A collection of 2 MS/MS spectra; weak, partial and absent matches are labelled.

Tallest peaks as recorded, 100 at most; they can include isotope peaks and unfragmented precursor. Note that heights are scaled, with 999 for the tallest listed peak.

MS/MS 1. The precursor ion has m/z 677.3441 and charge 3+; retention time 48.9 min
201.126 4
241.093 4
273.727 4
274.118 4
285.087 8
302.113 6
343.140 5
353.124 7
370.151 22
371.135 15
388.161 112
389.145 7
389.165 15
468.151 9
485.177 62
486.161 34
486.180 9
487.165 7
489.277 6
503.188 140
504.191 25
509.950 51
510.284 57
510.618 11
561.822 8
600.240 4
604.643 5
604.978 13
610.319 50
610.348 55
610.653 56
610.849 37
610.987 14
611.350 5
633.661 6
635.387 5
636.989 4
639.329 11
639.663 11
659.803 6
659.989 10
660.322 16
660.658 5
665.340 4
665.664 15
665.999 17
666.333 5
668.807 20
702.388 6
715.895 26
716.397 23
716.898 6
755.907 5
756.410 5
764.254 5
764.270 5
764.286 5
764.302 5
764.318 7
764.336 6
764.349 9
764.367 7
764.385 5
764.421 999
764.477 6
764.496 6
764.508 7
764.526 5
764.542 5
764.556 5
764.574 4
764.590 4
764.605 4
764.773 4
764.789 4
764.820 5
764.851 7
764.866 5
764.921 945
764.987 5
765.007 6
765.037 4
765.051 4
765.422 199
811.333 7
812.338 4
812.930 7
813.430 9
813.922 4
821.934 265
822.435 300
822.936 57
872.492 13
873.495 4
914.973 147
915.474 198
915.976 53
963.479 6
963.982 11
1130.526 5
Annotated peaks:
274.12  int(SW)
302.11  int(WD)
370.15  b3-H2O
371.14  b3-NH3
388.16  b3
389.15  int(SWD)
389.17  b3 isotope
485.18  b4-H2O
486.16  b4-NH3
486.18  b4-H2O isotope
487.17  b4-NH3 isotope
489.28  y4
503.19  b4
504.19  b4 isotope
561.82  y10^2
600.24  b5
610.32  y16^3
610.35  y11^2
610.65  y16^3 isotope
610.85  y11^2 isotope
610.99  y16^3 2nd isotope
611.35  y11^2 2nd isotope
639.33  y17^3
639.66  y17^3 isotope
702.39  y6
715.90  y13^2
716.40  y13^2 isotope
716.90  y13^2 2nd isotope
755.91  y14-NH3^2
756.41  y14-NH3^2 isotope
764.42  y14^2
811.33  b7
812.34  b7 isotope
812.93  y15-H2O^2
813.43  y15-H2O^2 isotope
821.93  y15^2
822.44  y15^2 isotope
822.94  y15^2 2nd isotope
872.49  y8
873.50  y8 isotope
914.97  y16^2
915.47  y16^2 isotope
915.98  y16^2 2nd isotope
Sequence: NSWDPPNPHIGINVNSIR (fairly high, 90%)
Mass error: -1.2 ppm

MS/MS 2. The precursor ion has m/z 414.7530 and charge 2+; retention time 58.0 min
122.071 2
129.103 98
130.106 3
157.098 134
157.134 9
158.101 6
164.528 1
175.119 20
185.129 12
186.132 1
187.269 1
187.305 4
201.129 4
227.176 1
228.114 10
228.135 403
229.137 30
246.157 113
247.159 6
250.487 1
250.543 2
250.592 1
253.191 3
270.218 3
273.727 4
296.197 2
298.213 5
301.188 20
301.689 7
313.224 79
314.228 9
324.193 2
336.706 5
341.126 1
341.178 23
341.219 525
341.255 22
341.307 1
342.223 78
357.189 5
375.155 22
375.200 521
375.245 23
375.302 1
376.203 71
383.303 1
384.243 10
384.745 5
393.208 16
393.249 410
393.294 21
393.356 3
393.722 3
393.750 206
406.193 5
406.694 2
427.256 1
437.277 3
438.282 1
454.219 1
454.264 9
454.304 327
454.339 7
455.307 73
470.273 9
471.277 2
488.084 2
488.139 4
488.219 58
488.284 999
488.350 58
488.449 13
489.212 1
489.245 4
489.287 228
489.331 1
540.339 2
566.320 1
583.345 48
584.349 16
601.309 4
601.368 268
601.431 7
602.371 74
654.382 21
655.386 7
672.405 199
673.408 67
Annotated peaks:
129.10  a2
130.11  a2 isotope
157.10  b2
157.13  int(AL-CO)
158.10  b2 isotope
175.12  y1
185.13  int(AL)
186.13  int(AL) isotope
228.14  b3
229.14  b3 isotope
246.16  y2
247.16  y2 isotope
301.19  y5^2
301.69  y5^2 isotope
313.22  a4
314.23  a4 isotope
336.71  y6^2
341.22  b4
342.22  b4 isotope
427.26  int(ALEL)
470.27  y4-H2O
471.28  y4-H2O isotope
488.28  y4
583.35  b6
584.35  b6 isotope
601.37  y5
602.37  y5 isotope
654.38  b7
655.39  b7 isotope
672.41  y6
673.41  y6 isotope
Sequence: VGALELAR (medium, 65%) / VGALLEAR (very low, 30%)
The peaks leave doubt about the order of one residue pair.

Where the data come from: Proteins were subjected to digestion with trypsin. Instrument = LTQ Orbitrap; fragmentation = CID.